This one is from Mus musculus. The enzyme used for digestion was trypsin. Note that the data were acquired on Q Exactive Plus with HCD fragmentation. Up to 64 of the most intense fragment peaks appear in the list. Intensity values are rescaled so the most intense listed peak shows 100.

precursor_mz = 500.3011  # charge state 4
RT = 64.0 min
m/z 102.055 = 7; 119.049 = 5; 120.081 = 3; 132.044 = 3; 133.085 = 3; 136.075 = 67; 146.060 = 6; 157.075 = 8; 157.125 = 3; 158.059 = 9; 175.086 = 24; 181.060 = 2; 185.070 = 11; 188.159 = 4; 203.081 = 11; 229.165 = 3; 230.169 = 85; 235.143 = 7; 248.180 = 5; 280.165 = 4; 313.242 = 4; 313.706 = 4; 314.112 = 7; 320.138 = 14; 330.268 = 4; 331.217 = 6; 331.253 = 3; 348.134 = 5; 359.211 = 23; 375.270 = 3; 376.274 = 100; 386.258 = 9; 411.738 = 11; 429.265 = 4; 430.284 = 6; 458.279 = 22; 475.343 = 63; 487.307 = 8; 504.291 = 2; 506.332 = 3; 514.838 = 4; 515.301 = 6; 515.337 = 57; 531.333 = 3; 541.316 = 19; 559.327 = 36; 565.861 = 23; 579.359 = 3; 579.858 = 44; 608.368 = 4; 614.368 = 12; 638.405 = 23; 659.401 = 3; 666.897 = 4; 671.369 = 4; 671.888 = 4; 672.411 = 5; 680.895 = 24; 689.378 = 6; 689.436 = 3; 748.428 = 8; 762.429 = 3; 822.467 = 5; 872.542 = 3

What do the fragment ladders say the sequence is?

Taking the precursor at m/z 500.3011 with its charge of 4+, we get a neutral mass of 1997.175 Da.

y series from the C-terminal end, starting value H2O + H+ (19.018):
y1 376.274: +357.256 = K(+229.16)
y2 475.343: +99.069 = V
y3 638.405: +163.062 = Y
The whole peptide (MH+) lies 1359.78 above the last y ion, matching an unassigned stretch

Series: b; read from: N-terminus; start: a proton (1.007):
b1 359.211: +358.204 = E with the terminal +229.16
b2 458.279: +99.068 = V
b3 559.327: +101.048 = T
b4 672.411: +113.084 = L/I

Joining the ladders at b 672.411 and y 638.405: 688.37 = an unassigned stretch

Sequence with mass gaps: (+229.16)-EVTL<688.37>YVK(+229.16). Leu and Ile weigh the same, so both are written L.

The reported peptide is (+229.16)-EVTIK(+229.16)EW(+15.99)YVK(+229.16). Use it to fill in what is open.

Gap 688.37 -> K(+229.16)EW(+15.99) (688.375)
Total: 1997.181 Da calculated, 1997.175 Da from the precursor.

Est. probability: 0.90
Annotation:
y1	376.274
y2	475.343
y3	638.405
b1	359.211
b2	458.279
b3	559.327
b4	672.411
b5^2	515.337
b6^2	579.858
b7^2	680.895
b8^2	762.429
y4-H2O	822.467
b3-H2O	541.316
b5-H2O^2	506.332
b7-H2O^2	671.888
a1	331.217
a2	430.284
a3	531.333
int K(+229.16)E	487.307
int K(+229.16)EW(+15.99)-H2O	671.369
int K(+229.16)EW(+15.99)	689.378
imm(E)	102.055
imm(Y)	136.075
intact tag	230.169